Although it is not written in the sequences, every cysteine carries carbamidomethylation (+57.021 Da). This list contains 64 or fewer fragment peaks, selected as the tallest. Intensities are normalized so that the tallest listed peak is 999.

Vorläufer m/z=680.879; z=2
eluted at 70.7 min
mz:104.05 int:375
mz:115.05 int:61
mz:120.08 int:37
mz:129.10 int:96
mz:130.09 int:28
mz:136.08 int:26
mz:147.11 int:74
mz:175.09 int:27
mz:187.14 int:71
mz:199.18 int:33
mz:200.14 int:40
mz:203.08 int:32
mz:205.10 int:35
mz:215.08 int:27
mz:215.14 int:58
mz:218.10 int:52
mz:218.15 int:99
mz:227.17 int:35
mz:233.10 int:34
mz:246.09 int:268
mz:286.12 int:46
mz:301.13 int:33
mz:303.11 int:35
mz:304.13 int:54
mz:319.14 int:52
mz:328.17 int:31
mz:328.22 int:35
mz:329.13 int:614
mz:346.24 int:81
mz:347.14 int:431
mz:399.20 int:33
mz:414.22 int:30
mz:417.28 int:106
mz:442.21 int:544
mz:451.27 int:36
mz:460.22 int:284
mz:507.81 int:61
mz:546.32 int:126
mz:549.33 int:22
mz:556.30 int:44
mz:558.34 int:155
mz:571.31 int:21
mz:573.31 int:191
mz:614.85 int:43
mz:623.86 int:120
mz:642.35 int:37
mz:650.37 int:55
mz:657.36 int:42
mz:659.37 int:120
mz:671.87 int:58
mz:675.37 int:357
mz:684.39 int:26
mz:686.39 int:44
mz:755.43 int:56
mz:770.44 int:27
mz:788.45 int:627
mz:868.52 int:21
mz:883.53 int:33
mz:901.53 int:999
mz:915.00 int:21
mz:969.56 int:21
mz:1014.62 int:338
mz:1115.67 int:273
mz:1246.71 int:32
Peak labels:
  901.53 y(8)
  788.45 y(7)
  329.13 b(3)-H2O
  442.21 b(4)-H2O
  347.14 b(3)
  104.05 imm(M)
  675.37 y(6)
  1014.62 y(9)
  460.22 b(4)
  1115.67 y(10)
  246.09 b(2)
  573.31 b(5)
  558.34 y(10)++
  546.32 y(5)
  623.86 y(11)++
  417.28 y(4)
  218.15 y(2)
  129.10 y(1)-H2O
  346.24 y(3)
  147.11 y(1)
  187.14 int. TI-CO
  507.81 y(9)++
  115.05 b(1)
  215.14 int. TI
  671.87 parent-H2O++
  319.14 a(3)
  218.10 a(2)
  686.39 b(6)
  614.85 y(11)-H2O++
  657.36 y(6)-H2O
  200.14 y(2)-H2O
  451.27 y(8)++
  328.22 int. TIL
  205.10 int. MT-CO
  227.17 int. IL
  233.10 int. MT
  883.53 y(8)-H2O
  199.18 int. IL-CO
  1246.71 y(11)
  130.09 y(1)-NH3
  770.44 y(7)-H2O
  215.08 int. MT-H2O
  549.33 y(10)-H2O++
Putative IDs:
- (carb)-AMTILLEEAKAK - 90%
Modifications: carbamylation on the N-terminus
Chemical formula: C59H105N15O19S
Share of listed intensity explained: 90%
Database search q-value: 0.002
Species: Homo sapiens
Neutral mass: 1359.743 Da
Residues whose order the peaks leave open: none

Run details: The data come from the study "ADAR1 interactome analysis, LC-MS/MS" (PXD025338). Sample organism: Homo sapiens. Conditions of this sample: strain: HEK-293T; material: cells. Proteins were digested with trypsin. For these measurements the instrument was Q Exactive and fragmentation was done by HCD.